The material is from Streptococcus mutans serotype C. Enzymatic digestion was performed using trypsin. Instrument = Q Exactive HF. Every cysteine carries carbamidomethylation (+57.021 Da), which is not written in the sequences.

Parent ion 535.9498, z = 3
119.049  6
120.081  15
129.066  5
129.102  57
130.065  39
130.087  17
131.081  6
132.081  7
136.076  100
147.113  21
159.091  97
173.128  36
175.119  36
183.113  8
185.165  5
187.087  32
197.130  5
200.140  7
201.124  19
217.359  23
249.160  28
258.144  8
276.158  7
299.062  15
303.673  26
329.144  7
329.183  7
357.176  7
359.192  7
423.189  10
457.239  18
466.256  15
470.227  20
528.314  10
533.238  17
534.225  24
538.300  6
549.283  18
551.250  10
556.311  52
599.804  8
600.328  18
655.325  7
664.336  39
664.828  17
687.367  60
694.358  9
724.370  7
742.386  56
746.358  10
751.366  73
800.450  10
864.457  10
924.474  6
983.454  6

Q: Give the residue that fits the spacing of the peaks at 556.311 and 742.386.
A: The residue matching the gap of 186.075 is tryptophan (W), residue mass 186.079.

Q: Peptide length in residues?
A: 13 amino acid residues.

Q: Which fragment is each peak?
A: 147.113 y1 | 276.158 y2 | 423.189 y3 | 551.250 y4 | 664.336 y5 | 751.366 y6 | 864.457 y7 | 200.140 b2 | 457.239 b4 | 556.311 b5 | 742.386 b6 | 129.102 y1-H2O | 130.087 y1-NH3 | 258.144 y2-H2O | 359.192 y3-CH4SO | 533.238 y4-H2O | 534.225 y4-NH3 | 687.367 y6-CH4SO | 800.450 y7-CH4SO | 183.113 b2-NH3 | 538.300 b5-H2O | 724.370 b6-H2O | 528.314 a5 | 173.128 int. LS-CO | 201.124 int. LS | 329.144 int. AQE | 329.183 int. SLQ | 357.176 int. QEV | 159.091 immonium W

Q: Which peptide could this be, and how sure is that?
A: KAQEVWLSLQM[+15.9949]EK 99%

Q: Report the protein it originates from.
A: Penicillin-binding protein PBP1A (pbp1a, A0AAX1K0V0), residues 177 to 189.